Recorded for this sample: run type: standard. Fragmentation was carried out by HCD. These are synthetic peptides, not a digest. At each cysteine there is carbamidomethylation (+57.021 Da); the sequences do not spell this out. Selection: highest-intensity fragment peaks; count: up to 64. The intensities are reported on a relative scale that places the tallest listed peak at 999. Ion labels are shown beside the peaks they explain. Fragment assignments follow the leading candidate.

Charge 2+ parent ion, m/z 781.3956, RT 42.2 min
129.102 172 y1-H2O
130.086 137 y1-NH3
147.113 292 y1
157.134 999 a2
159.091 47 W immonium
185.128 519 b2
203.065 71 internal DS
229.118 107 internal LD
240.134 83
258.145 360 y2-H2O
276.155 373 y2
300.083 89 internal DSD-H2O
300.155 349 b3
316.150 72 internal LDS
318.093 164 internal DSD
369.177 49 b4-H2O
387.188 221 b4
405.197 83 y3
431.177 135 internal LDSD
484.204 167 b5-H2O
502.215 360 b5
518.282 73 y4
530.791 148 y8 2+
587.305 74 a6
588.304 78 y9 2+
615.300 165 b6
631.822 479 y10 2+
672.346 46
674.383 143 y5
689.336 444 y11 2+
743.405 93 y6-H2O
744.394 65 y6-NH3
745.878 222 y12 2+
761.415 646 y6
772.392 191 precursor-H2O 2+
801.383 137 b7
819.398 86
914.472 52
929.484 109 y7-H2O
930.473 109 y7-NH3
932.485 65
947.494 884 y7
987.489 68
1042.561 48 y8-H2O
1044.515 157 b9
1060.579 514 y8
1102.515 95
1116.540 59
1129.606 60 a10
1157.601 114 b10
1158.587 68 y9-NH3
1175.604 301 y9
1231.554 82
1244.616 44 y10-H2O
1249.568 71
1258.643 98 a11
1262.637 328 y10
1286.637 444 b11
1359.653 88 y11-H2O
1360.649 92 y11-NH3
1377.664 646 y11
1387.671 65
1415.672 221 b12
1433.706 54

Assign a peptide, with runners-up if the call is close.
{"ALDSDLWSRLEEK": "99%"}

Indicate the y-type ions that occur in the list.
y1, y2, y3, y4, y5, y6, y7, y8, y9, y10, y11 and y12.

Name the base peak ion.
The ion a2 accounts for m/z 157.134: the first 2 residues (AL), charge 1+, minus CO.

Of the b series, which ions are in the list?
b2, b3, b4, b5, b6, b7, b9, b10, b11 and b12.

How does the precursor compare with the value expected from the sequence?
Since the calculated m/z is 781.3965, the error works out to -1.1 ppm.